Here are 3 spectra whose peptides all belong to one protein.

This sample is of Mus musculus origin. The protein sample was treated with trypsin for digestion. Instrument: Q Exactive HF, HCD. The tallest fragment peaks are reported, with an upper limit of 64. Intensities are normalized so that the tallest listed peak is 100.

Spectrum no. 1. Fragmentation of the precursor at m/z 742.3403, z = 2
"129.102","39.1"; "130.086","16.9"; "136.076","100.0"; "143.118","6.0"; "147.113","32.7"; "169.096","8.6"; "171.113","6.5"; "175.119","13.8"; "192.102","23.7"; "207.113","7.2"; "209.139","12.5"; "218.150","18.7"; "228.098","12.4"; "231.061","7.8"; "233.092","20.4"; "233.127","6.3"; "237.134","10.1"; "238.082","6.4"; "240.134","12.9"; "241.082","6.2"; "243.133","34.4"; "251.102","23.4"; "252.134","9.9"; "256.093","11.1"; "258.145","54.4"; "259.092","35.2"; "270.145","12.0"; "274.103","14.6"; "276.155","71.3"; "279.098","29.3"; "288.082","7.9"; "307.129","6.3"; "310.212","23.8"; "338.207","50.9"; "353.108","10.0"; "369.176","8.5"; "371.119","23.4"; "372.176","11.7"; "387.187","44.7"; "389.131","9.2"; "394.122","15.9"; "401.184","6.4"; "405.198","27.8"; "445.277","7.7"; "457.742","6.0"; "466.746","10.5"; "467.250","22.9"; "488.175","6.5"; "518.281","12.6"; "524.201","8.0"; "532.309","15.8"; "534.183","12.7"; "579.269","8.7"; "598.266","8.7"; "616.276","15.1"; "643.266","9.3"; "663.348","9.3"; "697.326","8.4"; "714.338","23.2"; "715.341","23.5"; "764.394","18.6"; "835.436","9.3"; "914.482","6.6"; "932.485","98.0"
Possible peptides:
* YDDGTPATMSQVAK (very high)
Marked peaks:
m/z 129.102: y1-18
m/z 130.086: y1-17
m/z 136.076: imm Y
m/z 147.113: y1
m/z 218.150: y2
m/z 251.102: a2
m/z 252.134: TPA-18 internal
m/z 256.093: DGT-18 internal
m/z 270.145: TPA internal
m/z 274.103: DGT internal
m/z 279.098: b2
m/z 288.082: DDG internal
m/z 389.131: DDGT internal
m/z 394.122: b3
m/z 401.184: PATM internal
m/z 445.277: y4
m/z 457.742: y9-18^2+
m/z 466.746: y9^2+
m/z 532.309: y5
m/z 534.183: b5-18
m/z 616.276: PATMSQ internal
m/z 663.348: y6
m/z 764.394: y7
m/z 835.436: y8
m/z 914.482: y9-18
m/z 932.485: y9

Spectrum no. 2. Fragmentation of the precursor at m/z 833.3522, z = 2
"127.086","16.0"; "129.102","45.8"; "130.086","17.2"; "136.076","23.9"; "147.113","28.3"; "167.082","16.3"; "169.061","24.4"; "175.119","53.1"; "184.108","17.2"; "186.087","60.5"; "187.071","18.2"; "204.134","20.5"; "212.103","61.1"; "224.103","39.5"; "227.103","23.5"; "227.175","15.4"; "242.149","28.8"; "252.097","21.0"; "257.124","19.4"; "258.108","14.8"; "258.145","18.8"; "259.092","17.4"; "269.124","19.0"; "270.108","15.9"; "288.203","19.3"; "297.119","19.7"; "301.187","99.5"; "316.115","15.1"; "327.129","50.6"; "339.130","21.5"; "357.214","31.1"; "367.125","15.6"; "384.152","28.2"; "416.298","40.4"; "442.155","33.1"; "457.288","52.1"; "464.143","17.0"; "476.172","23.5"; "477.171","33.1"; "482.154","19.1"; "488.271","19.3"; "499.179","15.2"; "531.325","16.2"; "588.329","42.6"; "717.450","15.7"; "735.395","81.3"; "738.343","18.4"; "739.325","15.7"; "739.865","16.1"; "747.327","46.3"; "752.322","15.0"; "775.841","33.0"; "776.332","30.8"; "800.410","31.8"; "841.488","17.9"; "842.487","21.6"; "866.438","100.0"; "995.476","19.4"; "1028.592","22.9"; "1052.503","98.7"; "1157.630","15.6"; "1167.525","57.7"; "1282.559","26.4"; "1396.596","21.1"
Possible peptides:
* DGPNDDGEMFMRPGK (very high)
Marked peaks:
m/z 129.102: y1-18
m/z 130.086: y1-17
m/z 147.113: y1
m/z 169.061: GE-18 internal
m/z 184.108: PN-28 internal
m/z 187.071: GE internal
m/z 204.134: y2
m/z 212.103: PN internal
m/z 252.097: b3-18
m/z 269.124: GPN internal
m/z 270.108: b3
m/z 301.187: y3
m/z 327.129: PND internal
m/z 367.125: b4-17
m/z 384.152: b4
m/z 442.155: PNDD internal
m/z 457.288: y4
m/z 482.154: b5-17
m/z 499.179: b5
m/z 588.329: y5
m/z 735.395: y6
m/z 747.327: y13^2+
m/z 775.841: y14^2+
m/z 866.438: y7
m/z 995.476: y8
m/z 1052.503: y9
m/z 1167.525: y10
m/z 1282.559: y11
m/z 1396.596: y12

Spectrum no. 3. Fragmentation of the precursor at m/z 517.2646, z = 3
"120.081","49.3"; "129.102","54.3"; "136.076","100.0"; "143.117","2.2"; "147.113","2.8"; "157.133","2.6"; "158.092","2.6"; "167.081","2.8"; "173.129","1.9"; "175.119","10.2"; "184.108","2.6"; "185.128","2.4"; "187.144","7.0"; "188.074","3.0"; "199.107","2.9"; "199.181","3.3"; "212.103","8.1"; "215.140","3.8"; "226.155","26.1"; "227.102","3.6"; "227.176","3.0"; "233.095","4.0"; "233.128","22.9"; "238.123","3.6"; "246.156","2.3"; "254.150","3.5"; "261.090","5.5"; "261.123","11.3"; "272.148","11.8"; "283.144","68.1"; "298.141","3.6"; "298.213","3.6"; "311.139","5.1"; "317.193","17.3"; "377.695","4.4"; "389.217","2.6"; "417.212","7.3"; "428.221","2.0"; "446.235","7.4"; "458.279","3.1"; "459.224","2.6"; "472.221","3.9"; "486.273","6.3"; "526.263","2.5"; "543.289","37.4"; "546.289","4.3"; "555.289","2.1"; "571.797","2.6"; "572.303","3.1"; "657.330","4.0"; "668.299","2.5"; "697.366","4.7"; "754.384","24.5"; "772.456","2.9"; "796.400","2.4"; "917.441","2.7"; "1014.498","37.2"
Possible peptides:
* YFPKPYPNPEAAR (very high)
Marked peaks:
m/z 120.081: imm F
m/z 136.076: imm Y
m/z 158.092: y1-17
m/z 175.119: y1
m/z 184.108: PN-28 internal
m/z 199.107: PE-28 internal
m/z 212.103: PN internal
m/z 226.155: PK internal
m/z 227.102: PE internal
m/z 233.128: PY-28 internal
m/z 246.156: y2
m/z 261.123: PY internal
m/z 272.148: y5^2+
m/z 283.144: a2
m/z 298.141: PEA internal
m/z 311.139: b2
m/z 317.193: y3
m/z 377.695: y7^2+
m/z 389.217: KPY internal
m/z 428.221: y4-18
m/z 446.235: y4
m/z 459.224: y8^2+
m/z 472.221: PYPN internal
m/z 486.273: PKPY internal
m/z 526.263: y5-17
m/z 543.289: y5
m/z 571.797: y10^2+
m/z 572.303: y10^2+ iso1
m/z 657.330: y6
m/z 697.366: PKPYPN internal
m/z 754.384: y7
m/z 796.400: b6
m/z 917.441: y8
m/z 1014.498: y9

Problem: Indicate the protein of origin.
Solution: Cytochrome c1, heme protein, mitochondrial (Cyc1, Q9D0M3).

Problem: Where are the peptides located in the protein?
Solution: DGPNDDGEMFMRPGK (156-170), YFPKPYPNPEAAR (174-186), YDDGTPATMSQVAK (255-268).

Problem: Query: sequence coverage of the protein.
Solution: 42 of 325 residues covered (13%).